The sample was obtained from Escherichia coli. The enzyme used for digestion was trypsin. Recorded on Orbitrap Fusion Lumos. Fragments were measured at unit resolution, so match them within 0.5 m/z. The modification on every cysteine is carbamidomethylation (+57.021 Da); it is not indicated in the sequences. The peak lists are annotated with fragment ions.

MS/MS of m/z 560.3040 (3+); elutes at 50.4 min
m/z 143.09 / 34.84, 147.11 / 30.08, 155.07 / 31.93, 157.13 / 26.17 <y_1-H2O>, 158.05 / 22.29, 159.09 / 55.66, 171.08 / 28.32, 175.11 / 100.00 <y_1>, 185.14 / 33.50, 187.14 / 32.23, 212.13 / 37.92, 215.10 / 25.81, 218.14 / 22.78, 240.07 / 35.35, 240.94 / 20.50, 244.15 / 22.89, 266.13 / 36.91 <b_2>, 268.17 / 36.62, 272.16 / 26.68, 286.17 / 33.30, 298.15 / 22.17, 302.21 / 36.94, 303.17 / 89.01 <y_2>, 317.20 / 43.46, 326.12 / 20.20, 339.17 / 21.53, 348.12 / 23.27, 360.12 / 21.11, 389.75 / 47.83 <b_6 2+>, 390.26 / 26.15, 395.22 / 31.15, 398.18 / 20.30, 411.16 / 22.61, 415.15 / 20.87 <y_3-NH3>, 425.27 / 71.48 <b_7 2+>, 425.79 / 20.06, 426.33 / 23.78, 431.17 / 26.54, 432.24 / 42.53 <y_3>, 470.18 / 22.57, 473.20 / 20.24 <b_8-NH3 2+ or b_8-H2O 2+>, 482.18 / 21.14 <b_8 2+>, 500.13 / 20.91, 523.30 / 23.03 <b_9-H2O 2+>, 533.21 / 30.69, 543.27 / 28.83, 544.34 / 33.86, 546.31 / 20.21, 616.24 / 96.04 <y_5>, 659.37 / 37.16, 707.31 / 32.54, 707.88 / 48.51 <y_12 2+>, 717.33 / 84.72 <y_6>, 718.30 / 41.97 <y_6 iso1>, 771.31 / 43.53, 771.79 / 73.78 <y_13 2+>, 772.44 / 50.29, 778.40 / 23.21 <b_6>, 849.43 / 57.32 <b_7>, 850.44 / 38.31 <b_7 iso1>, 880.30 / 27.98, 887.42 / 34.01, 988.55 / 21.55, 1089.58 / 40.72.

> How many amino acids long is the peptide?
14 residues in total.

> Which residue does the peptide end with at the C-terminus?
It is arginine (R).

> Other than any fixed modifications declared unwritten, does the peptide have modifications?
No, nothing to report.

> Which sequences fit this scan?
HQQRVEAITAIEQR
Match confidence: near certain
Not ruled out: none

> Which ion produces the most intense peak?
Peak at m/z 175.11, assigned y_1: the last residue (R), charge 1+.